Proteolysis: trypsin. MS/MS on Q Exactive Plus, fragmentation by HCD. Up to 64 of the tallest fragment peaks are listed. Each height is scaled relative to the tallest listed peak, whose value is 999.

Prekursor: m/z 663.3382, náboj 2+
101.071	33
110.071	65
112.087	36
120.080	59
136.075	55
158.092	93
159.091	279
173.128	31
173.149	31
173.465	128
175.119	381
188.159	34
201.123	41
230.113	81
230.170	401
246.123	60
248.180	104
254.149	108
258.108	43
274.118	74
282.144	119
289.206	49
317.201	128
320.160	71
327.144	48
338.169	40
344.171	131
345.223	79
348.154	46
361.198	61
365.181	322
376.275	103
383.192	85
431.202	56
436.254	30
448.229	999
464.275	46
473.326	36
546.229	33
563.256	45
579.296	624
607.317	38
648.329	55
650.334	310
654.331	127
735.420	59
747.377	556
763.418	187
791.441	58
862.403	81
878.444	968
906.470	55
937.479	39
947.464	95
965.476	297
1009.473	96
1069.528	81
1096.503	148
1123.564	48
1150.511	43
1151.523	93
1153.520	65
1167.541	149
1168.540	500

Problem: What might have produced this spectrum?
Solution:
#1 (tmt)-SFDALDSWR 0.99

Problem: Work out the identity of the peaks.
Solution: {"y3": 448.229, "b6": 878.444, "b3": 579.296, "y6": 747.377, "tag ion": 230.170, "y1": 175.119, "b4": 650.334, "b7": 965.476, "imm W": 159.091, "b5": 763.418, "y2-NH3": 344.171, "b1": 317.201, "p-H2O^2": 654.331, "y8": 1009.473, "b7-H2O": 947.464, "y1-NH3": 158.092, "y7": 862.403, "int SW": 274.118, "y2": 361.198, "int SW-CO": 246.123, "a5": 735.420, "imm F": 120.080, "y3-NH3": 431.202, "a1": 289.206, "y4": 563.256, "a7": 937.479, "imm R-NH3": 112.087, "y4-NH3": 546.229}

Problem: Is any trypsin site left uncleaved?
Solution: No site was missed.

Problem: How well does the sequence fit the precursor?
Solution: The m/z should be 663.3380 in theory, so the error is +0.3 ppm.

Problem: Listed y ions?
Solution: y1, y2, y3, y4, y6, y7 and y8.